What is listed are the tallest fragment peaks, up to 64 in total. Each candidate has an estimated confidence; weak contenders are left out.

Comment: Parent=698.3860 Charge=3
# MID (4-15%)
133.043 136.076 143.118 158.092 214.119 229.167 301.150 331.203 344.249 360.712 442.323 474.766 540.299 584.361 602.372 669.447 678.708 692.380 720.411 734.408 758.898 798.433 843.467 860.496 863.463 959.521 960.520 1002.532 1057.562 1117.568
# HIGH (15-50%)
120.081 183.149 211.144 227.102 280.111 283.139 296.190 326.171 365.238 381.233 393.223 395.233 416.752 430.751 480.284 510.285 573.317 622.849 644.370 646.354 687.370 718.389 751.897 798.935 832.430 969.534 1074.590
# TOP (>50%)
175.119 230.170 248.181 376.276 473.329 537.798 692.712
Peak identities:
175.119  y1
296.190  y4^2
720.411  y5
360.712  y5^2
474.766  y7^2
510.285  y8^2
331.203  b3^2
395.233  b4^2
860.496  b5
430.751  b5^2
480.284  b6^2
1074.590  b7
537.798  b7^2
573.317  b8^2
622.849  b9^2
687.370  b10^2
751.897  b11^2
158.092  y1-NH3
832.430  y6-NH3
1002.532  y8-NH3
1117.568  y9-NH3
644.370  b3-NH3
843.467  b5-NH3
1057.562  b7-NH3
692.380  prec-H2O^3
692.712  prec-NH3^3
120.081  imm(F)
230.170  cleaved tag
Top hit: [TMT6plex]-RFQQAVDAVEEFLRR
Confidence in the match: almost certain, 99%
Next best: nothing close
Modifications: a TMT 6/10/11-plex tag on the N-terminus | Monoisotopic mass: 2092.1381 Da | Precursor mass error: -0.9 ppm | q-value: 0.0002 | Source protein: Cytokine-like nuclear factor N-PAC (GLYR1, Q49A26) | Location: 78-92 | Organism: Homo sapiens | Observed mass: 2092.136 Da | Residues the ladder does not order: R1-Q3, F12-R14

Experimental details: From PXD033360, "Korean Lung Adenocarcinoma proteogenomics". organism=Homo sapiens. Recorded for this sample: material: lung tissue; clinical group: never-smoker lung adenocarcinoma without EGFR or ALK alteration; extract: tryptic peptides, high-pH reversed-phase fraction, global proteome; fraction: 10. Peptides were generated by digestion with trypsin. Instrument: Q Exactive (fragmentation by HCD).